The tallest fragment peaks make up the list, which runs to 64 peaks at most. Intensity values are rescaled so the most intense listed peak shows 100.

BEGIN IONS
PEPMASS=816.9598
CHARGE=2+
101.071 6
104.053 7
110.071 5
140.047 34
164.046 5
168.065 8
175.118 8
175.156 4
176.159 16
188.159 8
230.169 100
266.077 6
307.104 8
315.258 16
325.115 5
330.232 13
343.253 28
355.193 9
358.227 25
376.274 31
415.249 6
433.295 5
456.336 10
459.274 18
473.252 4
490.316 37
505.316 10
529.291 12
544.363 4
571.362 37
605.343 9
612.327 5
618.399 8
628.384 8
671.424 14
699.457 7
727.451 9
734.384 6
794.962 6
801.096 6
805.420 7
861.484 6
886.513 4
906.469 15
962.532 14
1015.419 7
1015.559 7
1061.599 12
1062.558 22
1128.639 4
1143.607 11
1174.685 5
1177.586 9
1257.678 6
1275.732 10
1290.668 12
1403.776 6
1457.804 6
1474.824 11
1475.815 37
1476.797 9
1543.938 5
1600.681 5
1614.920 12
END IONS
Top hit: (tmt)-IIDGVTAEDGGK(tmt) [secure]
Modifications: a TMT 6/10/11-plex tag on the N-terminus and a TMT 6/10/11-plex tag on K12 | Molecular formula: C65[13C]8H123N15[15N]2O24 | Monoisotopic mass: 1631.9136 Da | Error: -5.2 ppm | Bonds covered: 11 of 11 | Protein match: Uncharacterized protein (NEMVEDRAFT_v1g197457, A7RI46) | Residues: 332-343 | Taxon: Nematostella vectensis | Neutral mass: 1631.905 Da | Cleavage: one end was not made by the enzyme | Residues whose order the peaks leave open: none
Annotated peaks:
whole tag 230.169
a1 315.258
b1 343.253
y1 376.274
y2 433.295
b2 456.336
y3 490.316
b3 571.362
y4 605.343
b4 628.384
a5 699.457
b5 727.451
y5 734.384
y6 805.420
y7 906.469
y9 1062.558
b9 1143.607
y10 1177.586
y11 1290.668

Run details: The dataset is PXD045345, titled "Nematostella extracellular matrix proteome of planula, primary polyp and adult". The material is from Nematostella vectensis. Sample details: material: decellularized mesoglea (extracellular matrix). The protein sample was treated with trypsin for digestion. Tandem mass spectra were obtained on Q Exactive.